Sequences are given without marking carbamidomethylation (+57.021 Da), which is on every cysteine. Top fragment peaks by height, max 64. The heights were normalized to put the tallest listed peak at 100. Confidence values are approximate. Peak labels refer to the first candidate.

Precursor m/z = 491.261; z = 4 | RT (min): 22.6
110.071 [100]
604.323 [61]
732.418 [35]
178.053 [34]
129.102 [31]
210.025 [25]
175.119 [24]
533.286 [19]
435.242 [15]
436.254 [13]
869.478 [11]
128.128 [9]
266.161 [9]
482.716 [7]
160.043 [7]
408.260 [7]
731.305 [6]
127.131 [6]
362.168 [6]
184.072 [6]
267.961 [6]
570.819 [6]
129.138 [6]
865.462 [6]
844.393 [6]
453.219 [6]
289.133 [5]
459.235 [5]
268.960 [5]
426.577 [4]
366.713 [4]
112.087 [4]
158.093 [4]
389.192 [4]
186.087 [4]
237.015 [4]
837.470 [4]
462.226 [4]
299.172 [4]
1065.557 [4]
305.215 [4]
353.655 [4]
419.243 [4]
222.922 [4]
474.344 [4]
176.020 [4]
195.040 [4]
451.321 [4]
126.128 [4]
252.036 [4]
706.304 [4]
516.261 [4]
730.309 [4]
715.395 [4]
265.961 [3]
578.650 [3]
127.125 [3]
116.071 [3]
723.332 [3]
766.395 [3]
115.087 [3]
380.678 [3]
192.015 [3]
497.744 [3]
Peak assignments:
- y(1) +R, 175.119
- y(3) +IM, 419.243
- y(4) +N, 533.286
- y(5) +A, 604.323
- y(6) +K, 732.418
- y(6)^2+, 366.713
- y(7) +H, 869.478
- y(7)^2+, 435.242
- y(10)^2+ +TAV, 570.819
- y(15)^3+, 578.650
- b(6), 723.332
- b(6)^2+, 362.168
- b(8)^2+ +VT, 462.226
- b(9)^2+ +A, 497.744
- y(1)-NH3, 158.093
- y(2)-NH3, 289.133
- y(4)-NH3, 516.261
- y(6)-NH3, 715.395
- b(6)-NH3, 706.304
- b(6)-NH3^2+, 353.655
- b(8)-H2O^2+, 453.219
- internal-AN, 186.087
- internal-HK, 266.161
- internal-ANI, 299.172
- imm(H), 110.071
- imm(R-NH3), 112.087
Assignment: NNHRSNVTAVHKANIMR
Estimated probability: 99%
Modifications: none | Elemental formula: C80H136N32O24S | Monoisotopic mass: 1961.0126 Da | Bonds covered: 11 of 16 | Protein: Isocitrate dehydrogenase [NAD] subunit alpha, mitochondrial (Idh3a, Q9D6R2) | Protein positions: 189-205 | Taxon: Mus musculus | Measured neutral mass: 1961.015 Da | Residues the ladder does not order: H3-N6, I15-M16

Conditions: Organisms in this study: Acyrthosiphon pisum and Mus musculus. Recorded for this sample: material: tissue membrane protein fraction (pooled TMT mix of six tissues); tmt channels: kidney, heart, brain, liver, brown adipose tissue, white adipose tissue (2 replicates each), tissue mixture; extract: SDC-ACE enriched de-palmitoylated peptides; method: TMTpro labelling, high pH RP fractionation, Orbitrap Exploris 480, HCD; fraction: high pH fraction 01. Proteins were digested with trypsin. Dissociation method: HCD.